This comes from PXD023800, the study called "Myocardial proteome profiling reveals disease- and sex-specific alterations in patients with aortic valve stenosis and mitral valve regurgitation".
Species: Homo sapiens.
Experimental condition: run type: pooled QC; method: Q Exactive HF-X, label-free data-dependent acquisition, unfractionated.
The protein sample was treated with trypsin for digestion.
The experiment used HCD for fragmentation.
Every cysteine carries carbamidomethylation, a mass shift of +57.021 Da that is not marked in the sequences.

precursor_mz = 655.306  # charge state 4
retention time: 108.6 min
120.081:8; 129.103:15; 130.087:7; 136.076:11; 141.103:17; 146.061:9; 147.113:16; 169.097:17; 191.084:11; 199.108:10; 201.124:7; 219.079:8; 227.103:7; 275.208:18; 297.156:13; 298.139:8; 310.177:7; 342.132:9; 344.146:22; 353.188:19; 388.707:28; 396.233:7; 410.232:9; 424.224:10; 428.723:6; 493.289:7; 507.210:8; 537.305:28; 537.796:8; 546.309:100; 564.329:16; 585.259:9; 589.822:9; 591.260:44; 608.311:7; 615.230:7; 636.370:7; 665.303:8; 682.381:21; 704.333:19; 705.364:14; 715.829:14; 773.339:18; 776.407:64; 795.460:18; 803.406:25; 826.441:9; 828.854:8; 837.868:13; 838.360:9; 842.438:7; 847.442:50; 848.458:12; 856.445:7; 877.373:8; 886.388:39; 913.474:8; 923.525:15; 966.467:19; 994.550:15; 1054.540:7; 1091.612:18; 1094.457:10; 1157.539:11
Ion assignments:
y1 147.113
y2 275.208
y4 537.305
y5 636.370
y6 826.441
y9 1157.539
y11^2 665.303
y12^2 715.829
y13^2 773.339
y14^2 837.868
y15^2 886.388
y15^3 591.260
b2 169.097
b4 396.233
b5 493.289
b6 564.329
b8 776.407
b8^2 388.707
b9 847.442
b9^2 424.224
y1-H2O 129.103
y1-NH3 130.087
y5-NH3^2 310.177
y14-H2O^2 828.854
y15-H2O^2 877.373
b6-H2O 546.309
a2 141.103
internal PE-CO 199.108
internal PE 227.103
internal APE 298.139
internal PED 342.132
internal PEDTGD 615.230
imm. F 120.081
Likeliest peptide: APARPAPDAPEDTGDSDEW[+3.9949]VFDKK (90%)
Theoretical neutral mass: 2617.1932 Da | Bond coverage: 16 of 23 | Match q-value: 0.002 | Protein match: Myosin-binding protein C, cardiac-type (MYBPC3, Q14896) | Taxon: Homo sapiens | Residues whose order the peaks leave open: A1-P2, A3-R4, P7-D8, G14-D15, S16-E18, F21-D22